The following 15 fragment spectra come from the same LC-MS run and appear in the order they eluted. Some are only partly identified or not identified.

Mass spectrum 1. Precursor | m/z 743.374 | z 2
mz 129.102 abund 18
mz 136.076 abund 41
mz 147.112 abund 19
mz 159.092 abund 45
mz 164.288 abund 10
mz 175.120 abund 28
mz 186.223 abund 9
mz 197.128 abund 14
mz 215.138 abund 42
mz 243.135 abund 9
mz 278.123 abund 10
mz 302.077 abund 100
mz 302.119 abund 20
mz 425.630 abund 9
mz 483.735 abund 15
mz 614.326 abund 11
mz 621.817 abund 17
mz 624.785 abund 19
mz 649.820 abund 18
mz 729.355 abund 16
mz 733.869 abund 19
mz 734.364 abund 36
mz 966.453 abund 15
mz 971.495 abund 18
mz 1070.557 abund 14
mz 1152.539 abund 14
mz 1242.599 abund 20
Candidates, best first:
  EIGDVNKDIYYR isolated at M+1 (secure, 99%)
Matched intensity: 45%
Fragment assignments: 136.076 imm. Y | 175.120 y1+ | 215.138 a2+ | 243.135 b2+ | 614.326 y4+ | 621.817 y10++ | 729.355 y5+ | 733.869 prec-H2O++ | 734.364 prec-NH3++ | 971.495 y7+ | 1070.557 y8+ | 1242.599 y10+

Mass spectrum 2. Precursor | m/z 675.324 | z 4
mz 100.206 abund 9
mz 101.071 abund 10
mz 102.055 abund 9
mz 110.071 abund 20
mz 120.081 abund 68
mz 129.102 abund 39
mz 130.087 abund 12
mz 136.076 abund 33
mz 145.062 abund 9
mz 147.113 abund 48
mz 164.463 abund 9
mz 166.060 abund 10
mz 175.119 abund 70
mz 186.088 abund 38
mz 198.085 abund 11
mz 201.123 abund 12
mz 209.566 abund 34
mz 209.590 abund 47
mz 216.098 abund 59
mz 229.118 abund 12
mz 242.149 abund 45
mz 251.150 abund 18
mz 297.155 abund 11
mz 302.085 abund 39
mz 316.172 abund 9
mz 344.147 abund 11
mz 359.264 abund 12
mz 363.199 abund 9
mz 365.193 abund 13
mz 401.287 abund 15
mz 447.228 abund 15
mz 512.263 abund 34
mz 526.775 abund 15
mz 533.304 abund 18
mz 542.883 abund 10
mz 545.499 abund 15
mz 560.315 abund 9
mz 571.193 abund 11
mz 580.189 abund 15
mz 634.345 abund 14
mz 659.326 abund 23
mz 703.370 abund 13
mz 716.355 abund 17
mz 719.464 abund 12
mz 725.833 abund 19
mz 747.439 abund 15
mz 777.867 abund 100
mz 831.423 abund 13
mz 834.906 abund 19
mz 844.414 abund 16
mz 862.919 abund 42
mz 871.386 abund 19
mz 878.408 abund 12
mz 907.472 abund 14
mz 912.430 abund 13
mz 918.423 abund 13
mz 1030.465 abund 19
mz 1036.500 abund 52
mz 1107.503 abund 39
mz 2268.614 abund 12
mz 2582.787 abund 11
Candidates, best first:
  IHNFFGQEGLSQDQQHQSQVVDR isolated at M+1 (secure, 99%)
Matched intensity: 37%
Fragment assignments: 101.071 imm. Q | 102.055 imm. E | 110.071 imm. H | 120.081 imm. F | 175.119 y1+ | 251.150 b2+ | 365.193 b3+ | 512.263 b4+ | 659.326 b5+ | 703.370 y6+ | 716.355 b6+ | 725.833 y12-NH3++ | 777.867 y13++ | 831.423 y7+ | 844.414 b7+ | 862.919 y15++ | 918.423 y16-H2O++ | 1030.465 b9+

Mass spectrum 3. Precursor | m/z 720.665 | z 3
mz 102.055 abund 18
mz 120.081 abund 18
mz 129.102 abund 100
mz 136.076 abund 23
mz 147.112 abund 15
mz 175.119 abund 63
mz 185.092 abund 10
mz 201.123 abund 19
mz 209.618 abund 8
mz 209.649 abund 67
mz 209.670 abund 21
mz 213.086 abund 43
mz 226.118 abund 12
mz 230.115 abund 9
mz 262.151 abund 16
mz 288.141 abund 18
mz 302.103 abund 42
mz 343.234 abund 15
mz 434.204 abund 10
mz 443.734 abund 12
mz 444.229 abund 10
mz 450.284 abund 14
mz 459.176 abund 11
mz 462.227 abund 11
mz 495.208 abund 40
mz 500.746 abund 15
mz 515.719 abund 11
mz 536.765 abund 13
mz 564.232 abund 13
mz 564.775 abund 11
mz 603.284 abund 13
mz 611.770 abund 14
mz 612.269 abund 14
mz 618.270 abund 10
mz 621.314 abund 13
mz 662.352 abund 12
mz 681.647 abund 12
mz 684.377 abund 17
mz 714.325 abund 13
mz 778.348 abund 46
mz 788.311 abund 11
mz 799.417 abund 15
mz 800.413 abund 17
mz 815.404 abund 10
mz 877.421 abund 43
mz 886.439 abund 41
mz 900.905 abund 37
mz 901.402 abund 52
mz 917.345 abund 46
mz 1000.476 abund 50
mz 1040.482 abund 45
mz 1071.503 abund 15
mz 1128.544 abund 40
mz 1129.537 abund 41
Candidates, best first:
  DNKGDEEELGANSDSFFKR isolated at M+2 (secure, 99%)
Matched intensity: 41%
Fragment assignments: 102.055 imm. E | 120.081 imm. F | 175.119 y1+ | 450.284 y3+ | 459.176 b8++ | 500.746 y8++ | 515.719 b9++ | 564.775 y10++ | 621.314 y11++ | 681.647 y18+++ | 684.377 y5+ | 714.325 prec-NH3+++ | 788.311 b7+ | 799.417 y6+ | 800.413 y6+ 13C | 886.439 y7+ | 900.905 y16++ | 901.402 y16++ 13C | 917.345 b8+ | 1000.476 y8+ | 1071.503 y9+ | 1128.544 y10+

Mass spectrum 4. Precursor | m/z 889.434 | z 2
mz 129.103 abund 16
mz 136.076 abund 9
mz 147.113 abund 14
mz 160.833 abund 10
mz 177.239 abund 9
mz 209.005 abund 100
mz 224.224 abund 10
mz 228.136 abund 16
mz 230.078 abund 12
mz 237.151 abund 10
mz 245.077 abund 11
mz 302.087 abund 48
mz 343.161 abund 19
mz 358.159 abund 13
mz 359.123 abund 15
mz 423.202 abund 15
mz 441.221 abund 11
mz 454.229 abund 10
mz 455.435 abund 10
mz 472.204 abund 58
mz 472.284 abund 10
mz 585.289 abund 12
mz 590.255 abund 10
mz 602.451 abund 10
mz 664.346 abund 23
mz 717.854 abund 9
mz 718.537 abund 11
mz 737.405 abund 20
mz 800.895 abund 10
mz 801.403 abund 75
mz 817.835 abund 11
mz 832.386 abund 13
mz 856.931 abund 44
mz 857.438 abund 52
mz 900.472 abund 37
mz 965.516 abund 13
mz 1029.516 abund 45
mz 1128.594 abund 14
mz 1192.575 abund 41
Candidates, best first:
  LNDELYEVHQIM[Oxidation]TR isolated at M+1 (secure, 99%)
Matched intensity: 61%
Fragment assignments: 136.076 imm. Y | 228.136 b2+ | 230.078 int(ND) | 245.077 int(DE) | 343.161 b3+ | 358.159 int(DEL) | 423.202 y3+ | 472.204 b4+ | 585.289 b5+ | 664.346 y5+ | 717.854 y11++ | 737.405 y6-CH4SO+ | 801.403 y6+ | 832.386 y13++ | 856.931 prec-CH4SO++ | 857.438 prec-CH4SO++ 13C | 900.472 y7+ | 965.516 y8-CH4SO+ | 1029.516 y8+ | 1192.575 y9+

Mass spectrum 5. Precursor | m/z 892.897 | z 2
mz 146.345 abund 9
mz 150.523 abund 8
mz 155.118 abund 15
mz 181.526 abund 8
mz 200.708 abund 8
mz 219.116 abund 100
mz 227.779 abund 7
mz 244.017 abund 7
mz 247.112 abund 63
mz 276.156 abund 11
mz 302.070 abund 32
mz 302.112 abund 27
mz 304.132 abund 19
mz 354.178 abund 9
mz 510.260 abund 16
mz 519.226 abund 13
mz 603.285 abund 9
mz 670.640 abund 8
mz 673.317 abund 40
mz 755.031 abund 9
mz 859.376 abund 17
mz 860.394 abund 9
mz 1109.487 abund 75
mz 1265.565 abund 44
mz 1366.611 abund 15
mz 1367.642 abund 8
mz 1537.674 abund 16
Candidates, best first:
  M[Oxidation]VGNTGVSYADYSFEK isolated at M+1 (secure, 99%)
Matched intensity: 74%
Fragment assignments: 219.116 a2+ | 247.112 b2+ | 276.156 y2+ | 304.132 b3+ | 354.178 b4-CH4SO+ | 510.260 y4+ | 519.226 b5+ | 673.317 y5+ | 859.376 y7+ | 860.394 prec-CH4SO++ | 1109.487 y9+ | 1265.565 y11+ | 1366.611 y12+ | 1537.674 y14+

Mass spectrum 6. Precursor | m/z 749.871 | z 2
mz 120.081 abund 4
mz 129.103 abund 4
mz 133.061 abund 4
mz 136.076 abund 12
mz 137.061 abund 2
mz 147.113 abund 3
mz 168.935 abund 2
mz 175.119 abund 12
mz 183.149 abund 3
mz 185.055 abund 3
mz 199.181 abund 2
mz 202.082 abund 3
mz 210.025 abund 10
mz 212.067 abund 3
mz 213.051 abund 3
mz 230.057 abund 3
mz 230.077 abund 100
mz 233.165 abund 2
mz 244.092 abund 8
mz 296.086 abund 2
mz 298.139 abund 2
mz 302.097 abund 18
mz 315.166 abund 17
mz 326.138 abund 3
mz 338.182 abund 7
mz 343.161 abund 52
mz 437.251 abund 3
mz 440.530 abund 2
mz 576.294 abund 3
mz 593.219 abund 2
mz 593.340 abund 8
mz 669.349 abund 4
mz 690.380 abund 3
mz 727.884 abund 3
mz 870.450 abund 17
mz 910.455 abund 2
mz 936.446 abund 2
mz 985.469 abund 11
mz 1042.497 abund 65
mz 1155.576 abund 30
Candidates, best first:
  DNIIGDGGYGVVYR isolated at M+1 (secure, 99%)
Matched intensity: 79%
Fragment assignments: 136.076 imm. Y | 175.119 y1+ | 202.082 a2+ | 212.067 b2-H2O+ | 213.051 b2-NH3+ | 230.077 b2+ | 315.166 a3+ | 326.138 b3-NH3+ | 338.182 y2+ | 343.161 b3+ | 437.251 y3+ | 593.340 y5+ | 870.450 y8+ | 985.469 y9+ | 1042.497 y10+ | 1155.576 y11+

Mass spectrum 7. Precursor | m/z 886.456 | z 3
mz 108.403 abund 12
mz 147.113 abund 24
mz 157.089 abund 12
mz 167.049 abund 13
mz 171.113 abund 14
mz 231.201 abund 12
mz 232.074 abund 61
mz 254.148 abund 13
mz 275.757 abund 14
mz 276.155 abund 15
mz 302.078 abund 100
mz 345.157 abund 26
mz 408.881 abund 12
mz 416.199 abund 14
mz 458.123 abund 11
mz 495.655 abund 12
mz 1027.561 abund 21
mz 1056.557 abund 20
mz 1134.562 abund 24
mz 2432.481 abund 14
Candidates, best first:
  AC[Carbamidomethyl]LAEGHETYVLQRPEIGLEIEK isolated at M+2 (probable, 85%)
Matched intensity: 36%
Fragment assignments: 147.113 y1+ | 232.074 b2+ | 276.155 y2+ | 345.157 b3+ | 416.199 b4+ | 1027.561 y9+

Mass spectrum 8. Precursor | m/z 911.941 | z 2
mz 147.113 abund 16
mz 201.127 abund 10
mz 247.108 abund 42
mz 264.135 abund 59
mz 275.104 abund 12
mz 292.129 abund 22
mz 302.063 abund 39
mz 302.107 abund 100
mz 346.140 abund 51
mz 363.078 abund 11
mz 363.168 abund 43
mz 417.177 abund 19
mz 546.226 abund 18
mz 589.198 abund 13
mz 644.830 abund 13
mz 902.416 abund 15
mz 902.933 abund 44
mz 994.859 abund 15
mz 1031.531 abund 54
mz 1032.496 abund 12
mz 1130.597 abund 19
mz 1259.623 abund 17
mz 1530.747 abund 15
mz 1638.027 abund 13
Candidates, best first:
  QYAAEEVTEM[Oxidation]SGHLLK isolated at M+1 (probable, 90%)
Matched intensity: 60%
Fragment assignments: 147.113 y1+ | 264.135 a2+ | 275.104 b2-NH3+ | 292.129 b2+ | 346.140 b3-NH3+ | 363.168 b3+ | 417.177 b4-NH3+ | 546.226 b5-NH3+ | 902.416 prec-H2O++ | 902.933 prec-NH3++ | 1031.531 y9+ | 1130.597 y10+ | 1259.623 y11+ | 1530.747 y14+

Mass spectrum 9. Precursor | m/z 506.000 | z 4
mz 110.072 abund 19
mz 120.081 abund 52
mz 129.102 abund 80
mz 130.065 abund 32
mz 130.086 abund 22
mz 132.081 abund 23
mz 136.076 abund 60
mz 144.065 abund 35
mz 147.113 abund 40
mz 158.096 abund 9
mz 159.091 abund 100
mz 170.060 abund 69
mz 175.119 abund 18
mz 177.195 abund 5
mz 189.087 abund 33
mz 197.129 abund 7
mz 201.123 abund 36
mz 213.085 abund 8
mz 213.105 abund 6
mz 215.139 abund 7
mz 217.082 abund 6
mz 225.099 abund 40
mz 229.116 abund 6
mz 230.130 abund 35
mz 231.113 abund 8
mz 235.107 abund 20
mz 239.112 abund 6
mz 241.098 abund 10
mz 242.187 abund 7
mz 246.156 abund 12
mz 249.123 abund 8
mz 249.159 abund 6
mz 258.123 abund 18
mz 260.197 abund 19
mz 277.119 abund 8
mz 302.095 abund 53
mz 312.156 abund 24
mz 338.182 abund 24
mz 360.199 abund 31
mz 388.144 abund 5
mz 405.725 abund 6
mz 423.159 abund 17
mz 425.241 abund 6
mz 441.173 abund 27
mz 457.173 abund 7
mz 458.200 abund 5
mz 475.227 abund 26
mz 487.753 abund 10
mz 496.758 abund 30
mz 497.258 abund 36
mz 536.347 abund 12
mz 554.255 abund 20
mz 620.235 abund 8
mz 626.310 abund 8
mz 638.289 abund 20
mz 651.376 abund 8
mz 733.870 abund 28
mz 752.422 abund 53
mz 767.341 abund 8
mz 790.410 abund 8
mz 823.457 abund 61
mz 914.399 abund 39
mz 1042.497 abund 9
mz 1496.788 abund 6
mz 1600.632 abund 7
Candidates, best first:
  DTSHIPDVLKFEYDNAR isolated at M+1 (secure, 99%)
Matched intensity: 33%; Protein: Lipid phosphate phosphatase gamma (LPPG, Q6NLA5); Protein positions: 198-214
Fragment assignments: 110.072 imm. H | 120.081 imm. F | 136.076 imm. Y | 175.119 y1+ | 189.087 a2+ | 217.082 b2+ | 246.156 y2+ | 312.156 int(PDV) | 338.182 int(SHI) | 360.199 y3+ | 423.159 b4-H2O+ | 425.241 int(IPDV) | 441.173 b4+ | 458.200 y4-NH3+ | 475.227 y4+ | 554.255 b5+ | 638.289 y5+ | 733.870 y12++ | 790.410 y13++ | 914.399 y7+ | 1042.497 y8+

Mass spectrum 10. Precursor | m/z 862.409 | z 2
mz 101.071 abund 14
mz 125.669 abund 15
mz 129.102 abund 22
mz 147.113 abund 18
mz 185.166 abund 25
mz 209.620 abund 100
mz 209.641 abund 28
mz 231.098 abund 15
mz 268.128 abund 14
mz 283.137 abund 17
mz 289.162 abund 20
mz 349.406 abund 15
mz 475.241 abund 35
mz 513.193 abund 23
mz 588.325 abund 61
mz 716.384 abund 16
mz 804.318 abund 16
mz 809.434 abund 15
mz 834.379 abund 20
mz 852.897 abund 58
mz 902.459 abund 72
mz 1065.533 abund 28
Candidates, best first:
  QTADNQYWQLWNR isolated at M+1 (secure, 98%)
Matched intensity: 56%
Fragment assignments: 101.071 a1+ | 283.137 b3-H2O+ | 289.162 y2+ | 475.241 y3+ | 513.193 b5-NH3+ | 588.325 y4+ | 716.384 y5+ | 804.318 b7-NH3+ | 852.897 prec-H2O++ | 902.459 y6+ | 1065.533 y7+

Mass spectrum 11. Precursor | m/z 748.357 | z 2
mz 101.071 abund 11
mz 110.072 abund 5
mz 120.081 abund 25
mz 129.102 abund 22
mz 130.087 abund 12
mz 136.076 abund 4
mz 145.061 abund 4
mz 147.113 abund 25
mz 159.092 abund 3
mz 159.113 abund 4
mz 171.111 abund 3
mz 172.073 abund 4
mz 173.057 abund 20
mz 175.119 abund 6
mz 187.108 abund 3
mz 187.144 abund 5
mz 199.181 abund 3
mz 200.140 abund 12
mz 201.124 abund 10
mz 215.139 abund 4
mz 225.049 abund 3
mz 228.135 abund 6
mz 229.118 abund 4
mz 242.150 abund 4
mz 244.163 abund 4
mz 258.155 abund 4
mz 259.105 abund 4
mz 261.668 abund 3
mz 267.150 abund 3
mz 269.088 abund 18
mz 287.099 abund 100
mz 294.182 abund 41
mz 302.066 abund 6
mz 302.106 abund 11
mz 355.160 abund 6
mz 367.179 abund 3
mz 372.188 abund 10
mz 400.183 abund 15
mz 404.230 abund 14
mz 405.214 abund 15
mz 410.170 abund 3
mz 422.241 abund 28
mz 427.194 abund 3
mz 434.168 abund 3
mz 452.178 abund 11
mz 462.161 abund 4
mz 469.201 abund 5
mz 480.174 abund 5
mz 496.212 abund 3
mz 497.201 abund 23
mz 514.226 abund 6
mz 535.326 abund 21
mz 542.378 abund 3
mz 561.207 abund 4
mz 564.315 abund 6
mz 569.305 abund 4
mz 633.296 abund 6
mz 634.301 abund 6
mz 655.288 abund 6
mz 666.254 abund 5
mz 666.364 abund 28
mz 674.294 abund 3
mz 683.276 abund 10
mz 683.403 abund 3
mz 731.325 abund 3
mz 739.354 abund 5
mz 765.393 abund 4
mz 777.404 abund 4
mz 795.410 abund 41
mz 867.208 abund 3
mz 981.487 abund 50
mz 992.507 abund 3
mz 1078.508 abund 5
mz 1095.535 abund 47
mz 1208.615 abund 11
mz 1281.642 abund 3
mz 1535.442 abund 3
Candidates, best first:
  DGNLNWEMLQFK isolated at M+1 (secure, 99%)
Matched intensity: 77%
Fragment assignments: 101.071 imm. Q | 120.081 imm. F | 129.102 y1-H2O+ | 130.087 y1-NH3+ | 145.061 a2+ | 147.113 y1+ | 159.092 imm. W | 172.073 int(GN) | 173.057 b2+ | 200.140 int(NL-CO) | 228.135 int(NL) | 242.150 int(LQ) | 259.105 a3+ | 269.088 b3-H2O+ | 287.099 b3+ | 294.182 y2+ | 372.188 a4+ | 400.183 b4+ | 404.230 y3-H2O+ | 405.214 y3-NH3+ | 422.241 y3+ | 496.212 b5-H2O+ | 497.201 b5-NH3+ | 514.226 b5+ | 535.326 y4+ | 666.364 y5+ | 683.276 b6-NH3+ | 777.404 y6-H2O+ | 795.410 y6+ | 981.487 y7+ | 1078.508 y8-NH3+ | 1095.535 y8+ | 1208.615 y9+

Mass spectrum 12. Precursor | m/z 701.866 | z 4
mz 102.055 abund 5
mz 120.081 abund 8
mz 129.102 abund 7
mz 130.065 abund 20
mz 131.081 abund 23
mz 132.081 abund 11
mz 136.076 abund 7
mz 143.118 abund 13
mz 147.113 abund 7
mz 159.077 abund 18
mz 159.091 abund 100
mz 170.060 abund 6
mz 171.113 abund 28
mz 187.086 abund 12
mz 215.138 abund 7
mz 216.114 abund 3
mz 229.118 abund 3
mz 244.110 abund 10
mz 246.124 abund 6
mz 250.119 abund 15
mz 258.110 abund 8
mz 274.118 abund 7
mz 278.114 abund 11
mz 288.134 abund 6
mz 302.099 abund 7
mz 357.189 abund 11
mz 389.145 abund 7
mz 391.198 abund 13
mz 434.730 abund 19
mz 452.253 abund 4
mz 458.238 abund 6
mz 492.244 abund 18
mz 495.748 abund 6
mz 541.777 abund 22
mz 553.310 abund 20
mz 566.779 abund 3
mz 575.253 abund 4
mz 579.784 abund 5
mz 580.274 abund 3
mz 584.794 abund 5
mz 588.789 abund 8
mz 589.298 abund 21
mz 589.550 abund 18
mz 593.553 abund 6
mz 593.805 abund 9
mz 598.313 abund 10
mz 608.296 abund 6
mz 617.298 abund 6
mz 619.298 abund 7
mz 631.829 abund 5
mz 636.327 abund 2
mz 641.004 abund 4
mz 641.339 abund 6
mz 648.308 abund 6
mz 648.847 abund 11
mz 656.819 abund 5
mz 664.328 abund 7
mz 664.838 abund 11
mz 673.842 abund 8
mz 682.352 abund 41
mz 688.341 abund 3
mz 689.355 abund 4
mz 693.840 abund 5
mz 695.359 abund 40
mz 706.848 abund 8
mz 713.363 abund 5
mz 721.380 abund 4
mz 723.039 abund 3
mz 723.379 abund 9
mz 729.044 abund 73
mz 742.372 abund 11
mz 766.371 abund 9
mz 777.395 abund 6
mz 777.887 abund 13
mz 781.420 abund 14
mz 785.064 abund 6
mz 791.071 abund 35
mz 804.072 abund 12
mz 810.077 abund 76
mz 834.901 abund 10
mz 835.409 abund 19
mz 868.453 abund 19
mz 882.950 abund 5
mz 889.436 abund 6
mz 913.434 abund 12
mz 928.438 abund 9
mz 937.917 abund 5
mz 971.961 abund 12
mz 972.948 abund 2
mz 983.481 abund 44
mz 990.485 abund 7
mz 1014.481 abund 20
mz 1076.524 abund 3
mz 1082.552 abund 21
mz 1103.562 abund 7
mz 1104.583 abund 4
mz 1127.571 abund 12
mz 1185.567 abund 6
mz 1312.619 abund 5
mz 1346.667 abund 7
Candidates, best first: no reliable match

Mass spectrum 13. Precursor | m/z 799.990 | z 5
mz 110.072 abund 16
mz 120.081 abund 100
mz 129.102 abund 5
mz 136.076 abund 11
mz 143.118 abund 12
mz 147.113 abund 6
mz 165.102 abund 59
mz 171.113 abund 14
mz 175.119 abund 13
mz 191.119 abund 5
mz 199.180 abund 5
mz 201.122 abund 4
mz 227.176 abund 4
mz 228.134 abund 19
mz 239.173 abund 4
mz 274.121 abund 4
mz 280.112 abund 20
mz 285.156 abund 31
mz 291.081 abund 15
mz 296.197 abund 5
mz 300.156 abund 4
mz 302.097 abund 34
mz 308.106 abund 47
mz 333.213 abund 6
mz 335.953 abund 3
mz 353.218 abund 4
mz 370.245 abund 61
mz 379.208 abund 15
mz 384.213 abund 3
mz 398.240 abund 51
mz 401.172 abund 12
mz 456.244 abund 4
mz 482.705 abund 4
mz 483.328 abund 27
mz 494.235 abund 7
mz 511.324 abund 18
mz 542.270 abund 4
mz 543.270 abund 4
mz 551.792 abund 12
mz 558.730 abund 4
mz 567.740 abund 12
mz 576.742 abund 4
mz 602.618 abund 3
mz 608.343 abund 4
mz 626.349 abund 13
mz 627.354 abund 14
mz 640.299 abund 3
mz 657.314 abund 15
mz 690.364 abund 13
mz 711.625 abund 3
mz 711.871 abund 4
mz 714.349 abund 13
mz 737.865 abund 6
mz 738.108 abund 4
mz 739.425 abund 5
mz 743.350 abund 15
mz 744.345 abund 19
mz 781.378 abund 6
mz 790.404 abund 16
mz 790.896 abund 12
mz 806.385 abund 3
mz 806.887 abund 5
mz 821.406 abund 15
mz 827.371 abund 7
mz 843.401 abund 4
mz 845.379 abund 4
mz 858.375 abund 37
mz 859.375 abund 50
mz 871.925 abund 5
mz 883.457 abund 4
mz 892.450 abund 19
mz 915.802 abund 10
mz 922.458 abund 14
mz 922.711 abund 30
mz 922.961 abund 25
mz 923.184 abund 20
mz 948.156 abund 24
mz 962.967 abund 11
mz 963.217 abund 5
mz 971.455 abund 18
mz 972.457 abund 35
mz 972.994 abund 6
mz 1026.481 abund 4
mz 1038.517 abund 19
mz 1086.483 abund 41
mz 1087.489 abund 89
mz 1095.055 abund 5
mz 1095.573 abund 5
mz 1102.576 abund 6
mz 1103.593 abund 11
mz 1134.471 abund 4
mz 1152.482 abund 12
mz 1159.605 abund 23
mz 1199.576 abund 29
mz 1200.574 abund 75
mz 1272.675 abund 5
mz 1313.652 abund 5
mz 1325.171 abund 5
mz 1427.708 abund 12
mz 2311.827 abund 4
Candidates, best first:
  FC[Carbamidomethyl]GGELHYSTPPPPQHLMLSGGKDDLGPLAMLEDSVK isolated at M+2 (favoured, 80%)
  FC[Carbamidomethyl]GGELHYSTPPPPQ[Deamidated]HLMLSGGKDDLGPLAMLEDSVK isolated at M+1 (outside chance, 10%)
Fragment assignments for the leading candidate: 110.072 imm. H | 120.081 imm. F | 129.102 y1-H2O+ | 136.076 imm. Y | 147.113 y1+ | 280.112 a2+ | 300.156 int(GEL) | 308.106 b2+ | 333.213 y3+ | 379.208 int(QHL) | 401.172 b7++ | 482.705 b8++ | 551.792 y10++ | 567.740 b10-H2O++ | 576.742 b10++ | 602.618 b16+++ | 640.299 b17+++ | 690.364 y6+ | 743.350 y14-NH3++ | 821.406 y7+ | 883.457 y25+++ | 892.450 y8+ | 915.802 y26+++ | 948.156 y27+++ | 972.994 y19++ | 1038.517 y20++ | 1095.055 y21++ | 1102.576 y10+ | 1134.471 b10-H2O+ | 1152.482 b10+ | 1159.605 y11+ | 1272.675 y12+

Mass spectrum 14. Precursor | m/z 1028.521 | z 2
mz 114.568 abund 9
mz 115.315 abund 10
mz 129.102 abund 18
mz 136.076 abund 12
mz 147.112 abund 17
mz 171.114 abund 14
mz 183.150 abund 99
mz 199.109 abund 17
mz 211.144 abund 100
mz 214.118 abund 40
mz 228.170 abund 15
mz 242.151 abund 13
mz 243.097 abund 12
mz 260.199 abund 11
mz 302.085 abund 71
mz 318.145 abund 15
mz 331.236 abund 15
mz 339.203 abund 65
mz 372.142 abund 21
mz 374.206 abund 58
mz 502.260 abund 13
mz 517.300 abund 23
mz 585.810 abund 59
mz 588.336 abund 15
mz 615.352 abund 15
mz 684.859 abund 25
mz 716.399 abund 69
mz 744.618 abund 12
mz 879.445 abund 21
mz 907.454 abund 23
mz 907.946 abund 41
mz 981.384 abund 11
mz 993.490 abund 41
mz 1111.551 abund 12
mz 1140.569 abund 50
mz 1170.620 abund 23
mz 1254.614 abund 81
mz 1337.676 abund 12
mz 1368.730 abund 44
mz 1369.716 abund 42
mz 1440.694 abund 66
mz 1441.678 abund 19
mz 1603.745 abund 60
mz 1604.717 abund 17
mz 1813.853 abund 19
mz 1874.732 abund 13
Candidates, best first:
  GALPIYWNFNYGAAGEALK isolated at M+1 (secure, 99%)
Matched intensity: 60%
Fragment assignments: 129.102 y1-H2O+ | 136.076 imm. Y | 147.112 y1+ | 183.150 int(LP-CO) | 211.144 int(LP) | 242.151 b3+ | 260.199 y2+ | 331.236 y3+ | 339.203 b4+ | 374.206 int(PIY) | 517.300 y5+ | 588.336 y6+ | 615.352 b6+ | 716.399 y8+ | 879.445 y9+ | 907.454 y16++ | 993.490 y10+ | 1140.569 y11+ | 1254.614 y12+ | 1440.694 y13+ | 1603.745 y14+

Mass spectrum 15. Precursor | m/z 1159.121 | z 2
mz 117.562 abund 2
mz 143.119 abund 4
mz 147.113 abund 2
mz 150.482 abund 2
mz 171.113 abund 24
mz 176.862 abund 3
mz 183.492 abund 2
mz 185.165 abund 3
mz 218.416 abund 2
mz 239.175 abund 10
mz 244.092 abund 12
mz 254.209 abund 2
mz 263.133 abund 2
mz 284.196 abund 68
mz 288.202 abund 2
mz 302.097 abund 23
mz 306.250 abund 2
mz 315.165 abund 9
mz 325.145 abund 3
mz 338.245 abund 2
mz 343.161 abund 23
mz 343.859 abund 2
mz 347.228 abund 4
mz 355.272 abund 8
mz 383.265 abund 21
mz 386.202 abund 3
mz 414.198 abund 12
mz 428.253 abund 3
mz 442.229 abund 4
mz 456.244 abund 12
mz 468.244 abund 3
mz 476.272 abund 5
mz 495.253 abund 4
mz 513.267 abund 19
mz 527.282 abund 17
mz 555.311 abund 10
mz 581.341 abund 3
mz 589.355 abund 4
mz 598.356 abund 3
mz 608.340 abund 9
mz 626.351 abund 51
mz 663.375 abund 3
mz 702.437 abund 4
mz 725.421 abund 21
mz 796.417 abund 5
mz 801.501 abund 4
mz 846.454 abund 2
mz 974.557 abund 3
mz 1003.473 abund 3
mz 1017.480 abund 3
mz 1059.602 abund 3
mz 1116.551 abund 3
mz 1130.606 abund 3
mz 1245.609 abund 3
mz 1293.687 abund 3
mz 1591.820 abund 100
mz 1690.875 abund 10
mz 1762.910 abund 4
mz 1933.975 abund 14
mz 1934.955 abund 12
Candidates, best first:
  AVLVN[Deamidated]GAVPSNYAEEVLLETVK isolated at M+1 (probable, 90%)
Matched intensity: 68%
Fragment assignments: 143.119 a2+ | 147.113 y1+ | 171.113 b2+ | 244.092 int(N[Deamidated]GA) | 284.196 b3+ | 343.161 int(VN[Deamidated]GA) | 347.228 y3+ | 355.272 a4+ | 383.265 b4+ | 476.272 y4+ | 555.311 b6+ | 589.355 y5+ | 598.356 a7+ | 608.340 b7-H2O+ | 626.351 b7+ | 702.437 y6+ | 725.421 b8+ | 796.417 y14++ | 801.501 y7+ | 1059.602 y9+ | 1293.687 y11+ | 1591.820 y14+ | 1690.875 y15+ | 1933.975 y18+

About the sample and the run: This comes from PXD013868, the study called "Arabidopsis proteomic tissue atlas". Sample organism: Arabidopsis thaliana. Experimental condition: strain: Columbia-0; genotype: wild type. For digestion, trypsin was used. Mass spectrometer: Q Exactive HF. Fragmentation method: HCD.